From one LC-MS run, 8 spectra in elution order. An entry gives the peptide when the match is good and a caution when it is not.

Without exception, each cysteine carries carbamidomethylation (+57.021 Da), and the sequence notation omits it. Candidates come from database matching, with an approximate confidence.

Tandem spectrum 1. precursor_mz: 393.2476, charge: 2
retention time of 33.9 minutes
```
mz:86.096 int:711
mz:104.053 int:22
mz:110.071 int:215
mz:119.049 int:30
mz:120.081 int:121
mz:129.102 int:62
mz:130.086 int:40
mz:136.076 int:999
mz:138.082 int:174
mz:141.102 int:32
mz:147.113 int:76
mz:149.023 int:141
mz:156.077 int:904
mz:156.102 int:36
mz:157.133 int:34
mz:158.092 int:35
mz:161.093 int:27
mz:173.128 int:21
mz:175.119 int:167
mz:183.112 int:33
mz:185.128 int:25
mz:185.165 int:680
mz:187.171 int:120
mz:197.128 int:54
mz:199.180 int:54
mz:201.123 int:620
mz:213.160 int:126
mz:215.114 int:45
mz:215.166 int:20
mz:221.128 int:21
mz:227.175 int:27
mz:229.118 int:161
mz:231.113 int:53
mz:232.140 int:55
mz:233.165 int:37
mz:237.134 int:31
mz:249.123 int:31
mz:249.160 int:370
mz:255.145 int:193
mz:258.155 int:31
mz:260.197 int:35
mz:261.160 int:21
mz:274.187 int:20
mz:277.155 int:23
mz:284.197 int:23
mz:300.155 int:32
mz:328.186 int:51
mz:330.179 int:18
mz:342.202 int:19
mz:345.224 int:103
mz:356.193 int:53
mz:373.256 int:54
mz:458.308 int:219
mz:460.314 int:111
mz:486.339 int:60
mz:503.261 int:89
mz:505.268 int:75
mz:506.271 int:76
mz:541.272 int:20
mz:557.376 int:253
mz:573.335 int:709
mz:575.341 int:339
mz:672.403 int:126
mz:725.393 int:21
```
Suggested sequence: LVDLIGR (70%) or IVDIIGR (25%)
These differ only by I and L, which have the same mass.
Fragment matches for the first candidate: 86.096 (L/I immonium) | 158.092 (y1-17) | 175.119 (y1) | 185.165 (a2) | 213.160 (b2) | 215.114 (y2-17) | 232.140 (y2) | 284.197 (internal LIG) | 328.186 (b3) | 342.202 (internal DLI) | 345.224 (y3) | 458.308 (y4) | 573.335 (y5) | 672.403 (y6)

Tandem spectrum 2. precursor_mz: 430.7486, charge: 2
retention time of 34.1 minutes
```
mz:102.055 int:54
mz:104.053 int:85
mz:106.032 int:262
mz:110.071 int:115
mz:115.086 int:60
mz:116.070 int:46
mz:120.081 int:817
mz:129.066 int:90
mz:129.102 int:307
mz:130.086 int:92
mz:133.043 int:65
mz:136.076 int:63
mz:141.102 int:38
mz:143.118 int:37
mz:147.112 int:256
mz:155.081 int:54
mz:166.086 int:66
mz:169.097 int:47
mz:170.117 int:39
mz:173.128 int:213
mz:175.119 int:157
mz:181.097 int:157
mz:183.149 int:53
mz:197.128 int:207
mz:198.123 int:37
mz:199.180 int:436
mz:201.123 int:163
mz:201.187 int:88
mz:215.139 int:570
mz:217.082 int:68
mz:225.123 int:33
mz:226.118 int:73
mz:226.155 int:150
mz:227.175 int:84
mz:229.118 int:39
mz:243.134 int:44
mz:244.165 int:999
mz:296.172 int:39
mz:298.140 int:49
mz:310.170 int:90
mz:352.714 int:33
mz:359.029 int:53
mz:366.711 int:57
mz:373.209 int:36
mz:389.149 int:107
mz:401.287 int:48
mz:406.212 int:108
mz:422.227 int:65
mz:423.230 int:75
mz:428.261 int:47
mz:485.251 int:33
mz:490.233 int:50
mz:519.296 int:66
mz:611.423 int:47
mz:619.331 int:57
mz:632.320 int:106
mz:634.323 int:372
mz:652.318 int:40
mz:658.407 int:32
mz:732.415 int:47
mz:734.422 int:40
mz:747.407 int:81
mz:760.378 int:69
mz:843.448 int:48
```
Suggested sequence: LIDICVK (98%)
Fragment matches: 129.102 (y1-18) | 130.086 (y1-17) | 133.043 (C(cam) immonium) | 147.112 (y1) | 199.180 (a2) | 227.175 (b2) | 406.212 (y3) | 519.296 (y4) | 634.323 (y5) | 747.407 (y6)

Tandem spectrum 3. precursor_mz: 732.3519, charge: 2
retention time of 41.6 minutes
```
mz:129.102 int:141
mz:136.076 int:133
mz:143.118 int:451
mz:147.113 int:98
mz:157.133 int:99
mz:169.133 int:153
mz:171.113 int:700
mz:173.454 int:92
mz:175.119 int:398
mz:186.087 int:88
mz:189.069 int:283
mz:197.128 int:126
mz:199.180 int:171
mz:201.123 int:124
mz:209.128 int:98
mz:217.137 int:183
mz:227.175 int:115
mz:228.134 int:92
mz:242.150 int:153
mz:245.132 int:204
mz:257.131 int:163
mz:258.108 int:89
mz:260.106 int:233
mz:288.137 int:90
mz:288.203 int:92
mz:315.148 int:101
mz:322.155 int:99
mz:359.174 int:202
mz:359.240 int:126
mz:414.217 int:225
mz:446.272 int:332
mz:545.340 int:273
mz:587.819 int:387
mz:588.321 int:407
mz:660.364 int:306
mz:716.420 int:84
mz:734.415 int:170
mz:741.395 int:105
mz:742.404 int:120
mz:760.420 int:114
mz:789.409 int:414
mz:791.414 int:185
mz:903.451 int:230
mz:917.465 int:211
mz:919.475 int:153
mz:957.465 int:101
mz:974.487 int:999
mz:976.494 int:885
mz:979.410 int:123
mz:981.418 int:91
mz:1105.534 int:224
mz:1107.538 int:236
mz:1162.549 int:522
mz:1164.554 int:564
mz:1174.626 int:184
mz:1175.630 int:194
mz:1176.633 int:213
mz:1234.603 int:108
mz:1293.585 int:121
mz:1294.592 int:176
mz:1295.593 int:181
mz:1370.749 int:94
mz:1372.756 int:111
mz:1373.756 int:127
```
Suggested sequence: VAMGMGQEDVSALR (99%)
Fragment matches: 143.118 (a2) | 171.113 (b2) | 175.119 (y1) | 260.106 (internal AMG) | 288.203 (y2) | 359.174 (b4) | 359.240 (y3) | 446.272 (y4) | 545.340 (y5) | 660.364 (y6) | 789.409 (y7) | 917.465 (y8) | 957.465 (y9-17) | 974.487 (y9) | 1105.534 (y10) | 1162.549 (y11) | 1293.585 (y12) | 1294.592 (y12 M+1) | 1295.593 (y12 M+2)

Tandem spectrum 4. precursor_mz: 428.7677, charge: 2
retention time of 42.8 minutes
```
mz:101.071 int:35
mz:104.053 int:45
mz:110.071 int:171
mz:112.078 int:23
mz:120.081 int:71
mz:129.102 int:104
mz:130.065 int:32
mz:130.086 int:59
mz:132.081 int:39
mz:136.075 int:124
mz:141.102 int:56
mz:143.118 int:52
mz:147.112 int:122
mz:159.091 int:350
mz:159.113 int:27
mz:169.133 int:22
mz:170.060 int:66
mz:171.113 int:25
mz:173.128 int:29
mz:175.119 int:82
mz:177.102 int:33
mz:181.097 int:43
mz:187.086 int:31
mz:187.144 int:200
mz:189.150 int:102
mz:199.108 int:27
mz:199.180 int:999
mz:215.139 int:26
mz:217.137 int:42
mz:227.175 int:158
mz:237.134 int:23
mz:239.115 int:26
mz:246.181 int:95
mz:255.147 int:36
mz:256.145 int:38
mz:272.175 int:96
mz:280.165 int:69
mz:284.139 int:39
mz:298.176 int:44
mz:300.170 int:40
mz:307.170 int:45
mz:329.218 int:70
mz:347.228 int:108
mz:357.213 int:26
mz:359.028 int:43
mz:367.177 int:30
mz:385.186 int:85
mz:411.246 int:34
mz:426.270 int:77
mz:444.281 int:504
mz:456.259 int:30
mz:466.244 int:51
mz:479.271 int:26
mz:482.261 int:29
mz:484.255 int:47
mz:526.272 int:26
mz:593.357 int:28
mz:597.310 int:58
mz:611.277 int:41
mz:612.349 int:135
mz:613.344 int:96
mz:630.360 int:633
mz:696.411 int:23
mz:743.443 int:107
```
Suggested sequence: IIWPTVK (99%)
Fragment matches: 129.102 (y1-18) | 130.086 (y1-17) | 147.112 (y1) | 159.091 (W immonium) | 171.113 (internal PT-28) | 181.097 (internal PT-18) | 199.108 (internal PT) | 199.180 (a2) | 227.175 (b2) | 246.181 (y2) | 256.145 (internal WP-28) | 272.175 (internal IW-28) | 280.165 (internal PTV-18) | 284.139 (internal WP) | 298.176 (internal PTV) | 300.170 (internal IW) | 307.170 (y5-17^2) | 329.218 (y3-18) | 347.228 (y3) | 367.177 (internal WPT-18) | 385.186 (internal WPT) | 426.270 (y4-18) | 444.281 (y4) | 484.255 (internal WPTV) | 612.349 (y5-18) | 630.360 (y5) | 743.443 (y6)

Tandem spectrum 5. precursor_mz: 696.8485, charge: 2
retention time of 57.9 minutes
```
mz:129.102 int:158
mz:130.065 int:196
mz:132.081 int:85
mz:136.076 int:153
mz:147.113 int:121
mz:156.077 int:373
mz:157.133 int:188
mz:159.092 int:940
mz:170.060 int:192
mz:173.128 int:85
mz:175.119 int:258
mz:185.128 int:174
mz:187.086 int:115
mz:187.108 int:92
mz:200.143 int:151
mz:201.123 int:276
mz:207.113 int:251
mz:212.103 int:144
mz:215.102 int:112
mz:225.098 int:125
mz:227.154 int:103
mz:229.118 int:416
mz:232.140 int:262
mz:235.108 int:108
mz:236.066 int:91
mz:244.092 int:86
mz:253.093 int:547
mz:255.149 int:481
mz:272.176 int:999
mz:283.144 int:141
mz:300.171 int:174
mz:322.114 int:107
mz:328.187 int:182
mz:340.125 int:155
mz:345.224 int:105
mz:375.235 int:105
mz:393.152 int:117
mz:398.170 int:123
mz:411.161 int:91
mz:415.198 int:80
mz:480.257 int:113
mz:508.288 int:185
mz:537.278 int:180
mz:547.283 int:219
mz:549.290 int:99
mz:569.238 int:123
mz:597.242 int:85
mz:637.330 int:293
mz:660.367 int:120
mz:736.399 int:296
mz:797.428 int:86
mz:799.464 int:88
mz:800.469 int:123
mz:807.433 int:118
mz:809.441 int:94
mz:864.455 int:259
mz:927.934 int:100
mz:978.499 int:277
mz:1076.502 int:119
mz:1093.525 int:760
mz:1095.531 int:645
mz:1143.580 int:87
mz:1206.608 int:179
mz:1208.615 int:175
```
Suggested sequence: WLDNGAVEYLGR (99%)
Fragment matches: 136.076 (Y immonium) | 159.092 (W immonium) | 175.119 (y1) | 201.123 (internal LD-28) | 229.118 (internal LD) | 232.140 (y2) | 272.176 (a2) | 300.171 (b2) | 345.224 (y3) | 415.198 (b3) | 508.288 (y4) | 569.238 (b5-17) | 637.330 (y5) | 736.399 (y6) | 807.433 (y7) | 864.455 (y8) | 978.499 (y9) | 1076.502 (y10-17) | 1093.525 (y10) | 1206.608 (y11)

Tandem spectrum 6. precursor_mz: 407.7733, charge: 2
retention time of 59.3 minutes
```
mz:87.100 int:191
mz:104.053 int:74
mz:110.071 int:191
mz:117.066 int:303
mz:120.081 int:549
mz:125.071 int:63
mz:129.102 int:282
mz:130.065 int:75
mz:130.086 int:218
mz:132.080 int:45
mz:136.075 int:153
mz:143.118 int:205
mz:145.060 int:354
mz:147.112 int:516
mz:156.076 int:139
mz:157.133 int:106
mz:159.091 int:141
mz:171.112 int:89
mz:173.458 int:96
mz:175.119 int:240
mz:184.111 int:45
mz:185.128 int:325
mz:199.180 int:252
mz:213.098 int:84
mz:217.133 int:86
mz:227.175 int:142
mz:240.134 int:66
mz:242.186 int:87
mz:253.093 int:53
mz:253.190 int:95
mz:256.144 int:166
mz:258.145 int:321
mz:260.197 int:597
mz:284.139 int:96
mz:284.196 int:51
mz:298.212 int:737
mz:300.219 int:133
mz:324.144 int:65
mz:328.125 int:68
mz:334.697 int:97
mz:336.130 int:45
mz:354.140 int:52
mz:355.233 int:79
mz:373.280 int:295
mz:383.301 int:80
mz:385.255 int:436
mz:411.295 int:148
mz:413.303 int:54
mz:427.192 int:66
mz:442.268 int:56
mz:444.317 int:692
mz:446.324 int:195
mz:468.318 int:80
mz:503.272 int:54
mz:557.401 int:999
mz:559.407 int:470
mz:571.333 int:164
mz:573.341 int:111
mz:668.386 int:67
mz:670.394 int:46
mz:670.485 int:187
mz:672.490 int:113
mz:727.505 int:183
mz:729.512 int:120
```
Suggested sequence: SGILALLK (99%)
Fragment matches: 117.066 (a2) | 129.102 (y1-18) | 130.086 (y1-17) | 145.060 (b2) | 147.112 (y1) | 240.134 (b3-18) | 242.186 (y2-18) | 258.145 (b3) | 260.197 (y2) | 284.196 (internal GIL) | 298.212 (internal ILA) | 355.233 (internal GILA) | 373.280 (y3) | 411.295 (internal ILAL) | 442.268 (b5) | 444.317 (y4) | 557.401 (y5) | 670.485 (y6) | 727.505 (y7)

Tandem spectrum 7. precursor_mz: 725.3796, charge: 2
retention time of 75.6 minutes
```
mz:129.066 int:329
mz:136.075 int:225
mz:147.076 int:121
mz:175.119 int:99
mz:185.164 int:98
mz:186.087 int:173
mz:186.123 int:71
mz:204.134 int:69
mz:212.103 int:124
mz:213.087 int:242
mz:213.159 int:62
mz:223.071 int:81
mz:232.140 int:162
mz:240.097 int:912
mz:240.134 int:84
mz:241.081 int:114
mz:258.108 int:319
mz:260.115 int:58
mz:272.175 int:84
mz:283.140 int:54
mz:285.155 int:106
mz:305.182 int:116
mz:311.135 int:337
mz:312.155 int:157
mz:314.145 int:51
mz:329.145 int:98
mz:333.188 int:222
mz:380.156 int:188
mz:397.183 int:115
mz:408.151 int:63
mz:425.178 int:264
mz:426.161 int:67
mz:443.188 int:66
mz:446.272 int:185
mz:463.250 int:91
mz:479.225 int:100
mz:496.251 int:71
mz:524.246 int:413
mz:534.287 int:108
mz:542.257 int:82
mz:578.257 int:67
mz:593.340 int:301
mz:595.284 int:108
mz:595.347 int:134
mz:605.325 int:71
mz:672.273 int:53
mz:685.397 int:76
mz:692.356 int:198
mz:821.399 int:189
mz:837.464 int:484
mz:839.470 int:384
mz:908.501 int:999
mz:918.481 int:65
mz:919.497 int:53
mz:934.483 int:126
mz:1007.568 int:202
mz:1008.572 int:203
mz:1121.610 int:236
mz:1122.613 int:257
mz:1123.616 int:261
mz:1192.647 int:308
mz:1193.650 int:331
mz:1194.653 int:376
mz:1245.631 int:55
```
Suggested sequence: EQANVALMFLTGR (99%)
Fragment matches: 175.119 (y1) | 186.087 (internal AN) | 232.140 (y2) | 240.097 (b2-18) | 241.081 (b2-17) | 258.108 (b2) | 285.155 (internal ANV) | 311.135 (b3-18) | 314.145 (internal QAN) | 329.145 (b3) | 333.188 (y3) | 425.178 (b4-18) | 426.161 (b4-17) | 443.188 (b4) | 446.272 (y4) | 524.246 (b5-18) | 542.257 (b5) | 593.340 (y5) | 595.284 (b6-18) | 837.464 (y7) | 908.501 (y8) | 1007.568 (y9) | 1008.572 (y9 M+1) | 1121.610 (y10) | 1122.613 (y10 M+1) | 1123.616 (y10 M+2) | 1192.647 (y11) | 1193.650 (y11 M+1) | 1194.653 (y11 M+2)

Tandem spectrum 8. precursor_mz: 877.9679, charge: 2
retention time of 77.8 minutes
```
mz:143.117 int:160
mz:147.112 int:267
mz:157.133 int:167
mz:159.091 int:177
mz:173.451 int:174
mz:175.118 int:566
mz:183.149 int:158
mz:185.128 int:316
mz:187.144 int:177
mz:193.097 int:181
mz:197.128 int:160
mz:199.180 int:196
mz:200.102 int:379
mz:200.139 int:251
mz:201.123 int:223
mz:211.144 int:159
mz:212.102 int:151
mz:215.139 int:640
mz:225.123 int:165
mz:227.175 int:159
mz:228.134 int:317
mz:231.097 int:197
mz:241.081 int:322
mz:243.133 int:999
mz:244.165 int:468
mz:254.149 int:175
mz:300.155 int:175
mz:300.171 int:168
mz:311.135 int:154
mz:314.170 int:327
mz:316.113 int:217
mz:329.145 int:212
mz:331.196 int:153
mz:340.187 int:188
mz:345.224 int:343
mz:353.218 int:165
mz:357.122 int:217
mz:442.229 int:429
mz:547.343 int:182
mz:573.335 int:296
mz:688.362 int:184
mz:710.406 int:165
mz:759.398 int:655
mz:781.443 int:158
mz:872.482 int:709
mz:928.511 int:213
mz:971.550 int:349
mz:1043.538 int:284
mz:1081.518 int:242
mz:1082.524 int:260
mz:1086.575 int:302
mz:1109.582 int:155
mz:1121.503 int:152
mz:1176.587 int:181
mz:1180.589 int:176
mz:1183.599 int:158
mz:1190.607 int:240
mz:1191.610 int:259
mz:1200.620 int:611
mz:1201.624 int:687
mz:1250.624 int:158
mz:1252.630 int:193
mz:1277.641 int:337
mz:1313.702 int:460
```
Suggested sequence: IEAQLNDVIADLDAVR (99%)
Fragment matches: 157.133 (internal IA-28) | 175.118 (y1) | 185.128 (internal IA) | 200.102 (internal AQ) | 200.139 (internal LN-28) | 215.139 (a2) | 225.123 (b2-18) | 228.134 (internal LN) | 243.133 (b2) | 300.155 (internal IAD) | 311.135 (internal EAQ-18) | 314.170 (b3) | 329.145 (internal EAQ) | 345.224 (y3) | 442.229 (b4) | 573.335 (y5) | 688.362 (y6) | 759.398 (y7) | 872.482 (y8) | 971.550 (y9) | 1086.575 (y10) | 1183.599 (y11-17) | 1200.620 (y11) | 1201.624 (y11 M+1) | 1313.702 (y12)

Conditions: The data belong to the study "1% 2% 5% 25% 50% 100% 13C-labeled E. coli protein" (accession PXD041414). Source organism: Escherichia coli. Experimental condition: material: cells; medium: M9 minimal medium with glucose; extract: TCA-acetone protein extract, FASP tryptic digest; treatment: 13C-glucose labelling; dose: 5% 13C atom abundance. Protease: trypsin. The spectra come from Orbitrap Fusion, and fragmentation was by HCD.